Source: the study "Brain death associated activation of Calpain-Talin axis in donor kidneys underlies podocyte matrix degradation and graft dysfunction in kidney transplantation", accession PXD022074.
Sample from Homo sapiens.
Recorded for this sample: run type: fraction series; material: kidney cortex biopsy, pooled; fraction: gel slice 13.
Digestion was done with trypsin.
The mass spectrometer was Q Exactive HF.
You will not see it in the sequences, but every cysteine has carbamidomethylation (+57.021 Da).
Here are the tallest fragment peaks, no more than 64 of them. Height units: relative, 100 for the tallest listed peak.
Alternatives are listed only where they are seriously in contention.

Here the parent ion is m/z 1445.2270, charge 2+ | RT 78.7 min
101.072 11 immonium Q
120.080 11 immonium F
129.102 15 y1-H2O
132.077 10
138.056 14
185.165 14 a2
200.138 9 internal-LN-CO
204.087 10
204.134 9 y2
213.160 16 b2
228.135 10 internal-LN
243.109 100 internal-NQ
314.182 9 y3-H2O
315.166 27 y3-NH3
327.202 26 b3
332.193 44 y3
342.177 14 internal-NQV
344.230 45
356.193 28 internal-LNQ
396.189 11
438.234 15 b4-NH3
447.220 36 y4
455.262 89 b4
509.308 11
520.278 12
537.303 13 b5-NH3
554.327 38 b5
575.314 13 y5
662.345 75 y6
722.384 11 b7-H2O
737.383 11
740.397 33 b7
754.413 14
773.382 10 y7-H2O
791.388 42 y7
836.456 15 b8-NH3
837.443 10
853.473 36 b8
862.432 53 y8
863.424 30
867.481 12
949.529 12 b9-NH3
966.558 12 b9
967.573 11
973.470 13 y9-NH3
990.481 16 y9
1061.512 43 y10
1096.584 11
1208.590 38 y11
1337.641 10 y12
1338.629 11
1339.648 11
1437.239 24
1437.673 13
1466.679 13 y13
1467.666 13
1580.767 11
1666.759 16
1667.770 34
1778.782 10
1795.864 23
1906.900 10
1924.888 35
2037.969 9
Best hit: VLNQVADLLEQSLEEFAQAESKDQGK
Confidence: high, 99%
Theoretical neutral mass: 2888.4403 Da
Share of listed intensity explained: 69%
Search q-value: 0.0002
Protein's organism: Homo sapiens
Measured neutral mass: 2888.439 Da
Order not fixed by the main ion series: V1-L2, A6-D7, E10-L13, G25-K26